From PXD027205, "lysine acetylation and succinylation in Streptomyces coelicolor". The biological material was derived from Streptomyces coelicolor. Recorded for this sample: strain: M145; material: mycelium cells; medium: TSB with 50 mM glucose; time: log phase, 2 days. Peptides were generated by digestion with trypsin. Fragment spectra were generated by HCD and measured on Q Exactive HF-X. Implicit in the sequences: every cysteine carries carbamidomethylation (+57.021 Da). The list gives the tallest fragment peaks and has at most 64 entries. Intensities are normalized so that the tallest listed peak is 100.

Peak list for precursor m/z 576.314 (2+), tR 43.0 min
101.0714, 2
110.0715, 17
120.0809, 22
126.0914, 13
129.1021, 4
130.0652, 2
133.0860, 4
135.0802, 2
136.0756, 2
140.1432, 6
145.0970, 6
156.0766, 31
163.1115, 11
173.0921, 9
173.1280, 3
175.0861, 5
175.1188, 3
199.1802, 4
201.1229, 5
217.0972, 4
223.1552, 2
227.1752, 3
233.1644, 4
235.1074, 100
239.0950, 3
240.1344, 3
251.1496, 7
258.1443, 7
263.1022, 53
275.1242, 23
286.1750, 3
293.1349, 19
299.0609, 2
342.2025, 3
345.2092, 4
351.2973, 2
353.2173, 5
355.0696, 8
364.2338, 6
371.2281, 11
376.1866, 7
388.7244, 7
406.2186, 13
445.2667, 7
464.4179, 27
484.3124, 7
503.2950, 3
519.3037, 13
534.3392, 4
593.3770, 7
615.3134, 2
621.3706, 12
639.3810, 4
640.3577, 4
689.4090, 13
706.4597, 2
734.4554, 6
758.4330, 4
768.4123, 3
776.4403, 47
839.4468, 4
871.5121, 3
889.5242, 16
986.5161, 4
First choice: DFLSK[Acetyl]ILHH [99%]
PTMs: acetylation on K5
Intensity explained: 74%
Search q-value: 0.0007
Stretches of unproven order: D1-F2
Ion assignments:
156.0766: y1
293.1349: y2
406.2186: y3
519.3037: y4
689.4090: y5
345.2092: y5++
776.4403: y6
388.7244: y6++
889.5242: y7
445.2667: y7++
263.1022: b2
376.1866: b3
275.1242: y2-H2O
758.4330: y6-H2O
871.5121: y7-H2O
615.3134: b5-H2O
235.1074: a2
173.1280: int(LS-CO)
199.1802: int(IL-CO)
201.1229: int(LS)
223.1552: int(LH-CO)
227.1752: int(IL)
240.1344: int(SK[Acetyl]-H2O)
251.1496: int(LH)
258.1443: int(SK[Acetyl])
353.2173: int(LSK[Acetyl]-H2O)
364.2338: int(ILH)
371.2281: int(LSK[Acetyl])
484.3124: int(LSK[Acetyl]I)
534.3392: int(K[Acetyl]ILH)
110.0715: imm. H
120.0809: imm. F
126.0914: imm. K(ac)-NH3